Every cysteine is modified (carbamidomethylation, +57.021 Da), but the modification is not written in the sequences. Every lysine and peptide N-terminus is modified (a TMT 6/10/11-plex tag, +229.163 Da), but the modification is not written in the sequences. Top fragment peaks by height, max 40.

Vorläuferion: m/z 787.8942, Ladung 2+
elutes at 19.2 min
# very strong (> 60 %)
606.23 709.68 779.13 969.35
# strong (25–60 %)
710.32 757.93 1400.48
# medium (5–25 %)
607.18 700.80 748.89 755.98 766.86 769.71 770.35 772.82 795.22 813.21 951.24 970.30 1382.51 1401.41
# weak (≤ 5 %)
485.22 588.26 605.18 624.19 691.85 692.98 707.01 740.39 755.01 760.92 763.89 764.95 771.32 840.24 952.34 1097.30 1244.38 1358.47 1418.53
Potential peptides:
  SSSDSFEQFRR | secure
Modified residues: only the fixed ones | Chemical formula: C64[13C]4H104N19[15N]O23 | Monoisotopic mass: 1573.7688 Da | Error: +3.2 ppm | Explained intensity: 55% | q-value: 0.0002 | Protein: Bromodomain-containing protein 4 (BRD4, O60885) | Residues: 1219-1229 | Species: Homo sapiens | Measured neutral mass: 1573.774 Da | Order not shown by the fragments: S1-D4, S5-F6, E7-Q8
Matched peaks:
y7 2+ 485.22
y4 or b4 606.23
b10 2+ 700.80
precursor-H2O 2+ 779.13
b6 840.24
y7 969.35
y7 isotope 970.30
b8 1097.30
b9 1244.38
b10-H2O 1382.51
b10 1400.48
b10 isotope 1401.41

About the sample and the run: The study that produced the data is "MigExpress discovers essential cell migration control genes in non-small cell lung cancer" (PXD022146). Sample source (organism): Homo sapiens. Experimental condition: material: cultured cells (cell lysate); medium: RPMI with 10% FBS. The protease used was trypsin. The peptide ions were fragmented by CID; the mass spectrometer was Orbitrap Fusion Lumos. Fragment m/z values are accurate only to about 0.5.